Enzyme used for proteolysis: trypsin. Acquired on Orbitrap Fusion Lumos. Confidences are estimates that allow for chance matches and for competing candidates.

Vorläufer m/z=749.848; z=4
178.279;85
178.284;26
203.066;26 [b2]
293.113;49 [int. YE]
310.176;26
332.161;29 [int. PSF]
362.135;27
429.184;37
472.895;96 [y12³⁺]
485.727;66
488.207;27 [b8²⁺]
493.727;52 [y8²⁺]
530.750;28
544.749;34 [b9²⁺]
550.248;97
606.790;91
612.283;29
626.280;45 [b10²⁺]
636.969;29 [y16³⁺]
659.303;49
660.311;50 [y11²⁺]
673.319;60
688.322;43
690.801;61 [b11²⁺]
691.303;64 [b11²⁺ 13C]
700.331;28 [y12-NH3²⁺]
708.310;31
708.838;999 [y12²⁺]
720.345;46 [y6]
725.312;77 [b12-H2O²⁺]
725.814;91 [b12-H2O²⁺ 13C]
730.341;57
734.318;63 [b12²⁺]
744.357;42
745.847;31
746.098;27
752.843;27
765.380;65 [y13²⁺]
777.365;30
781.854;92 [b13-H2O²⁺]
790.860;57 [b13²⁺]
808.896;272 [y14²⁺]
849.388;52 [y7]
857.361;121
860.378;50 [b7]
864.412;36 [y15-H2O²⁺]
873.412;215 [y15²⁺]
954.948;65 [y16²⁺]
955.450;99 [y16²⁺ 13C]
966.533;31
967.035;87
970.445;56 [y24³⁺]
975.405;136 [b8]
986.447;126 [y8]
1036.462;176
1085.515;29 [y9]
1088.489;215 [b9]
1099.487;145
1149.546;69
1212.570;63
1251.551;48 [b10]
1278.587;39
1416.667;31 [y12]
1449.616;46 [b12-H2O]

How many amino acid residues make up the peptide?
It contains 25 residues.

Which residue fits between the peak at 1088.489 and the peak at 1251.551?
Here the gap is 163.062, a match for tyrosine (Y) with its residue mass of 163.063.

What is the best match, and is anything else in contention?
SDDDKWLDLYESLPSFVHESQAMQR, probability 99%

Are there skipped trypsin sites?
missed=1; after K5.

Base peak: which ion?
m/z 708.838: y12²⁺, the last 12 residues (PSFVHESQAMQR), charge 2+.

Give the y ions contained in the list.
y6, y7, y8, y9, y11, y12, y13, y14, y15, y16 and y24.